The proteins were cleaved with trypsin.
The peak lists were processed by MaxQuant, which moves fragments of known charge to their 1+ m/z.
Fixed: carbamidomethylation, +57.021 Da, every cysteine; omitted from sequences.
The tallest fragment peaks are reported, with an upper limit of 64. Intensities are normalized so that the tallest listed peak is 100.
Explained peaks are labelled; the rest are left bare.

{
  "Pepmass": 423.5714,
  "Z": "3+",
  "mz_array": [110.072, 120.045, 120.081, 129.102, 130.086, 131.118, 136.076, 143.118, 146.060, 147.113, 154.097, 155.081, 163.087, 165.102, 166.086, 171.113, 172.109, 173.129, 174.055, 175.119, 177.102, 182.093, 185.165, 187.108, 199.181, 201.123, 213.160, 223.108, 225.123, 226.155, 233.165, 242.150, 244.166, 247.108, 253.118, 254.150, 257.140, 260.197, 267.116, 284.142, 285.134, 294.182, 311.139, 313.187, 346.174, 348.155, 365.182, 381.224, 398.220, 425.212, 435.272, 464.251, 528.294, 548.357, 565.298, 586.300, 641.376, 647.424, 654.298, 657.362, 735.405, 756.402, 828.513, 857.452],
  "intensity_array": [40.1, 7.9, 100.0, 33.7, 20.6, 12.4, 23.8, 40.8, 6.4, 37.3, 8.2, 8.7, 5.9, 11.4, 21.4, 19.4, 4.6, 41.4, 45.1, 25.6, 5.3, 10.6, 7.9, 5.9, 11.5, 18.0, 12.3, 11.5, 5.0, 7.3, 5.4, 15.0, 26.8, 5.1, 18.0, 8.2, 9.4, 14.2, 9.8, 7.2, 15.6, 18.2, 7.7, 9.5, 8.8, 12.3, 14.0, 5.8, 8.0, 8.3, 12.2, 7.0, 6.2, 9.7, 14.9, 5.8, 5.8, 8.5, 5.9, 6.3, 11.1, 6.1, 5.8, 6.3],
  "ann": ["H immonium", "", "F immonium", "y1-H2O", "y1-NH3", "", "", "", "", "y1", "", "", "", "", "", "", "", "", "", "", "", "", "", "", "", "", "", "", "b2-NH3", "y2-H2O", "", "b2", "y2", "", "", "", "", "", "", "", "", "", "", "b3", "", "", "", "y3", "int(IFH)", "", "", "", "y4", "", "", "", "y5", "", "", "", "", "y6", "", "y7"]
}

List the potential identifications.
IQAVTDIFHPK
Posterior probability: 99%

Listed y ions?
y1, y2, y3, y4, y5, y6 and y7.

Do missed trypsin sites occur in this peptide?
No site was missed.